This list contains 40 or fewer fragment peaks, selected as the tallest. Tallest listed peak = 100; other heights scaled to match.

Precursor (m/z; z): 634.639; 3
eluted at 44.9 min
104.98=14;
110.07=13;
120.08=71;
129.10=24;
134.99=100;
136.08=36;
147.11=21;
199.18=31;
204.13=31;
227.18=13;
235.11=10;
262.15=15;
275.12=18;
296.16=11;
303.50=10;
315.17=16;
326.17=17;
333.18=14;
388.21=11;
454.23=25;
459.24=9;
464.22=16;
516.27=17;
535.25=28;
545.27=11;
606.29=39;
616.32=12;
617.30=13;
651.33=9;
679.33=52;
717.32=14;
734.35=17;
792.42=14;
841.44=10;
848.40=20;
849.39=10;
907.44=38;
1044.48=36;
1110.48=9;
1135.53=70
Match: HHIAGYLDFNQAAMEGK, 99%
Modifications: none | Calculated mass: 1900.8890 Da | Protein: Small ribosomal subunit protein uS4 (rpsD, A0ABT6TJJ8) | Precursor neutral mass: 1900.895 Da
Peak annotations:
110.07 imm. H
120.08 imm. F
129.10 y1-H2O
136.08 imm. Y
147.11 y1
204.13 y2
275.12 b2
315.17 y3-H2O
333.18 y3
388.21 b3
454.23 b8 2+
459.24 b4
464.22 y4
516.27 b5
535.25 y5
606.29 y6
651.33 a6
679.33 b6
717.32 y7-NH3
734.35 y7
792.42 b7
848.40 y8
907.44 b8
1110.48 y10

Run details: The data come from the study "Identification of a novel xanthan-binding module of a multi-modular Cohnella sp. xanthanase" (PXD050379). The sample was obtained from Cohnella sp. Experimental condition: strain: 56 VKM B-36720; genome: JAZDQE000000000; material: culture supernatant (secretome); extract: in-gel tryptic digest. Proteolysis was carried out with trypsin. Which instrument and fragmentation? Q Exactive HF and HCD.